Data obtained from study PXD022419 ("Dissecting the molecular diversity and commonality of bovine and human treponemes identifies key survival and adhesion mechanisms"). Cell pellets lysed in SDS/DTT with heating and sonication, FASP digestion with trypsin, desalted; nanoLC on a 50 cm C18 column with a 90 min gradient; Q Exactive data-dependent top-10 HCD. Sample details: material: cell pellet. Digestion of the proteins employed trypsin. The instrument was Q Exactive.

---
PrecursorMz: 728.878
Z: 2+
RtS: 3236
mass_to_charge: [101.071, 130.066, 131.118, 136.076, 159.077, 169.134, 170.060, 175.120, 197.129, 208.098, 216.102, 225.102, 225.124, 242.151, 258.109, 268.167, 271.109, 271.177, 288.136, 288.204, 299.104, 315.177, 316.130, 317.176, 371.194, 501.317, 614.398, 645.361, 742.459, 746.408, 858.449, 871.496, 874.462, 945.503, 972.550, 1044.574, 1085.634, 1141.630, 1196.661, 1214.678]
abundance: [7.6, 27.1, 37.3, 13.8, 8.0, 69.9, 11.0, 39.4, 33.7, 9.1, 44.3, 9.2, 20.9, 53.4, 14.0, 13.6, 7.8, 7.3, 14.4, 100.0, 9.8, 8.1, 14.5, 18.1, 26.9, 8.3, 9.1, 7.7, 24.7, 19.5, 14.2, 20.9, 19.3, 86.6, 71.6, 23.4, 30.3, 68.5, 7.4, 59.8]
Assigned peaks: 175.120 is y1; 288.204 is y2; 645.361 is y5; 746.408 is y6; 874.462 is y7; 945.503 is y8; 1044.574 is y9; 1141.630 is y10; 316.130 is b2; 271.177 is y2-17; 288.136 is a2; 268.167 is int(PVA); 101.071 is immonium Q
Top candidate: WEPVAQTELDLR (firm)
Modifications: none
Theoretical neutral mass: 1455.7358 Da
Intensity explained: 39%
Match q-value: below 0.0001
Probable second peptide in the scan: LQEITEQLNVLR (2+), giving 242.151 is b2; 371.194 is b3; 501.317 is y4; 614.398 is y5; 742.459 is y6; 972.550 is y8; 1085.634 is y9; 1214.678 is y10